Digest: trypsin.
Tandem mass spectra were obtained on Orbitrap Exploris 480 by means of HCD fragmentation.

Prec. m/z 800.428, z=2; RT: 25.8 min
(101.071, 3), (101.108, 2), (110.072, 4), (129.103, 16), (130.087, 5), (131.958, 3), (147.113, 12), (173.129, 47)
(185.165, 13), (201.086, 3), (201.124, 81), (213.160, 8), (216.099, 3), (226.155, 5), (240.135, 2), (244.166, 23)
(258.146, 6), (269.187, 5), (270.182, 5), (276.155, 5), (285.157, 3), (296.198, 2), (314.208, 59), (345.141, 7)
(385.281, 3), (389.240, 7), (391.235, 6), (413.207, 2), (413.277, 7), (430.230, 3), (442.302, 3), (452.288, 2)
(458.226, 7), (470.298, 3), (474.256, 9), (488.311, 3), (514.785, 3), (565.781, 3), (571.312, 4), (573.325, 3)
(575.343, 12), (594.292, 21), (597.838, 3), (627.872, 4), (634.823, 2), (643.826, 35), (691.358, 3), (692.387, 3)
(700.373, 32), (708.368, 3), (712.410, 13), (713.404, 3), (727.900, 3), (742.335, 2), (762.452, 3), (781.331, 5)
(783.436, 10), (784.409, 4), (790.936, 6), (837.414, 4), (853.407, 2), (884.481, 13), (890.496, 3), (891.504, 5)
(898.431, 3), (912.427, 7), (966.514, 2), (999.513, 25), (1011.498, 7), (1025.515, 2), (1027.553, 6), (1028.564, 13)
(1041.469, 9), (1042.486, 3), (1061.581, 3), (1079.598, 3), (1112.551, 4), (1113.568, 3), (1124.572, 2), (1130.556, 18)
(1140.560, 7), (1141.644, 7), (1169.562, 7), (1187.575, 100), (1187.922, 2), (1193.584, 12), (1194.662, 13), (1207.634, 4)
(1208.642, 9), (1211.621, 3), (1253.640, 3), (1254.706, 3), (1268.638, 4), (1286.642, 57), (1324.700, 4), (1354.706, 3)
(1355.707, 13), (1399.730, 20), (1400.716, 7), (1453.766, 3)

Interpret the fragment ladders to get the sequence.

Neutral mass 1598.841 Da (precursor m/z 800.428, 2+).

From the C-terminus, the y series, with water plus one proton (19.018) as its origin:
y1 147.113: +128.095 = K
y2 276.155: +129.042 = E
y3 389.240: +113.085 = L/I
y4 488.311: +99.071 = V
y5 575.343: +87.032 = S
y7 783.436: +208.093 = a gap that may be A + H (this step gives no order)
y8 884.481: +101.045 = T
y9 999.513: +115.032 = D
y10 1130.556: +131.043 = M
y11 1187.575: +57.019 = G
y12 1286.642: +99.067 = V
y13 1399.730: +113.088 = L/I
Remaining mass between the last y ion and MH+: 200.12 = a gap that may be L/I + S, or T + V (this step gives no order)

The b ladder begins at 1.007 (a proton) and is read from the N-terminus:
b2 201.124: +200.117 = a gap that may be L/I + S, or T + V (this step gives no order)
b3 314.208: +113.084 = L/I
b4 413.277: +99.069 = V
b5 470.298: +57.021 = G
b 1025.515: +555.217 = an unresolved gap
b 1112.551: +87.036 = S
b 1211.621: +99.070 = V
b 1324.700: +113.079 = L/I
The gap from the last b ion to the whole peptide (MH+, less water) is 257.14, which corresponds to a gap that may be E + K, or R + T (this step gives no order)

Result: <200.117>LVGMDT<208.093>SVLEK, incomplete where a mass is shown. Read L as L or I.

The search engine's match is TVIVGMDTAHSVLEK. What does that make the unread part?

TV weighs 200.116, for the gap of 200.117.
AH weighs 208.096, for the gap of 208.093.
Total: 1598.834 Da calculated, 1598.841 Da from the precursor.

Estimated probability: 0.99
What each peak is: 147.11 y1 | 276.16 y2 | 389.24 y3 | 488.31 y4 | 575.34 y5 | 783.44 y7 | 884.48 y8 | 999.51 y9 | 1130.56 y10 | 565.78 y10²⁺ | 1187.58 y11 | 594.29 y11²⁺ | 1286.64 y12 | 643.83 y12²⁺ | 1399.73 y13 | 700.37 y13²⁺ | 201.12 b2 | 314.21 b3 | 413.28 b4 | 470.30 b5 | 1025.52 b10 | 1112.55 b11 | 1211.62 b12 | 1324.70 b13 | 129.10 y1-H2O | 130.09 y1-NH3 | 258.15 y2-H2O | 1169.56 y11-H2O | 1268.64 y12-H2O | 634.82 y12-H2O²⁺ | 691.36 y13-H2O²⁺ | 296.20 b3-H2O | 452.29 b5-H2O | 173.13 a2 | 385.28 a4 | 442.30 a5 | 185.17 int(VI-CO) | 213.16 int(VI) | 270.18 int(IVG) | 101.11 imm. K | 110.07 imm. H